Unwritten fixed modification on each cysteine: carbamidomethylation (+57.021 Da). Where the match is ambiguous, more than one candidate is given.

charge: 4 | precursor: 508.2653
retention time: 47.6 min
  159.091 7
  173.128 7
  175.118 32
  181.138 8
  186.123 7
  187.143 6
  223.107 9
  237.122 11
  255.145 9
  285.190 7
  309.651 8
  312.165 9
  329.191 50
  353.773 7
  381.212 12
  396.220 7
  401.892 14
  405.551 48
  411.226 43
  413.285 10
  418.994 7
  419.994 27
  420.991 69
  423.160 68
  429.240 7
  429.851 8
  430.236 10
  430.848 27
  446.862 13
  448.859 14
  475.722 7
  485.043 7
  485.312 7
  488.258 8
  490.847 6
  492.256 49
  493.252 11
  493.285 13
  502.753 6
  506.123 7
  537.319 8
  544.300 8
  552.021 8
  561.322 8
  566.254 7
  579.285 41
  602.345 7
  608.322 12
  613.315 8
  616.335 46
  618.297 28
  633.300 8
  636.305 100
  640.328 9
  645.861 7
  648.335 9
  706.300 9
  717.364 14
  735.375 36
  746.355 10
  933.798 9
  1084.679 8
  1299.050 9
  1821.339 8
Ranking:
1. KGVKIDKTDYM[+15.9949]VGSYGPR, near certain
Modified residues: oxidation on M11
Elemental formula: C89H144N24O28S
Intensity explained: 38%
Organism: Homo sapiens
Precursor neutral mass: 2029.032 Da
Peak assignments:
  159.091 7 none
  173.128 7 none
  175.118 32 y1
  181.138 8 none
  186.123 7 b2
  187.143 6 none
  223.107 9 none
  237.122 11 none
  255.145 9 y2-NH3
  285.190 7 b3
  309.651 8 y6-H2O 2+
  312.165 9 y3-NH3
  329.191 50 y3
  353.773 7 none
  381.212 12 none
  396.220 7 none
  401.892 14 none
  405.551 48 none
  411.226 43 none
  413.285 10 b4
  418.994 7 none
  419.994 27 none
  420.991 69 none
  423.160 68 none
  429.240 7 none
  429.851 8 none
  430.236 10 none
  430.848 27 none
  446.862 13 none
  448.859 14 none
  475.722 7 none
  485.043 7 none
  485.312 7 none
  488.258 8 none
  490.847 6 none
  492.256 49 y4
  493.252 11 none
  493.285 13 b9 2+
  502.753 6 none
  506.123 7 none
  537.319 8 none
  544.300 8 none
  552.021 8 none
  561.322 8 none
  566.254 7 none
  579.285 41 y5
  602.345 7 none
  608.322 12 none
  613.315 8 none
  616.335 46 none
  618.297 28 y6-H2O
  633.300 8 none
  636.305 100 y6
  640.328 9 none
  645.861 7 none
  648.335 9 b11 2+
  706.300 9 none
  717.364 14 y7-H2O
  735.375 36 y7
  746.355 10 none
  933.798 9 none
  1084.679 8 none
  1299.050 9 none
  1821.339 8 none

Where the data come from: Species: Homo sapiens. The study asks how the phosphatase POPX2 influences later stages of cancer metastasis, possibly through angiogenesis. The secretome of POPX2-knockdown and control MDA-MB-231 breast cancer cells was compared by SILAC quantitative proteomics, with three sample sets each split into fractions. Sample conditions: strain: MDA-MB-231; material: conditioned medium (secretome); method: SILAC, Q Exactive. Digestion: trypsin. Fragmentation was done with HCD.